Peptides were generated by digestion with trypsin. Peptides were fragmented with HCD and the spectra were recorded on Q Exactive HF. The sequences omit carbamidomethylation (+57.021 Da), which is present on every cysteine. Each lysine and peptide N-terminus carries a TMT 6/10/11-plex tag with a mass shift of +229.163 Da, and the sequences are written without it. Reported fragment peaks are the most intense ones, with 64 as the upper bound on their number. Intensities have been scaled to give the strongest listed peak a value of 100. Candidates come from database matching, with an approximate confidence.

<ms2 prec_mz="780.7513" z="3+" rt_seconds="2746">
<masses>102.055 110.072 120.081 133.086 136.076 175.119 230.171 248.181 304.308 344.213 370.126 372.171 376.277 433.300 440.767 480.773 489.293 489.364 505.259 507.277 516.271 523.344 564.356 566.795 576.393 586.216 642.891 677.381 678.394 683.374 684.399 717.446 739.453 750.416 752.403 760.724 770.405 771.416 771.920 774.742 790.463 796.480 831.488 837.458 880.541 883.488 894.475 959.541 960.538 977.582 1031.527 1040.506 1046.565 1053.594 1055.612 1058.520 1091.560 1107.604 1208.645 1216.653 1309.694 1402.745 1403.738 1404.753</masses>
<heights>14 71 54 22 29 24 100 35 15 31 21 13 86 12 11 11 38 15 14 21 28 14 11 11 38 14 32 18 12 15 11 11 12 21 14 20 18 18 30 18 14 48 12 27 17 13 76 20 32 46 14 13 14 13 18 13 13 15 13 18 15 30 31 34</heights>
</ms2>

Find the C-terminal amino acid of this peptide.
Lysine, i.e. K.

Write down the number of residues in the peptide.
17 amino acid residues.

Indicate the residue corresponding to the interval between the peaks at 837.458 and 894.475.
The match is glycine (G): gap 57.017, residue mass 57.021.

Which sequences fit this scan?
#1 FINLNEFTTHGSGESTK - 0.99

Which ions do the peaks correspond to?
102.055 (E immonium); 110.072 (H immonium); 120.081 (F immonium); 230.171 (whole tag); 376.277 (y(1)); 516.271 (y(8)++); 564.356 (y(3)); 566.795 (y(9)++); 717.446 (b(4)); 750.416 (y(5)); 752.403 (b(11)++); 774.742 (parent-H2O+++); 831.488 (b(5)); 837.458 (y(6)); 894.475 (y(7)); 960.538 (b(6)); 1031.527 (y(8)); 1107.604 (b(7)); 1208.645 (b(8)); 1309.694 (b(9))
Another precursor seems to contribute: NYGLLSCFK/2 at m/z 780.44, with 507.277 (b(2)); 523.344 (y(2)); 677.381 (b(4)); 683.374 (y(3)); 770.405 (y(4)); 790.463 (b(5)); 883.488 (y(5)); 1053.594 (y(7))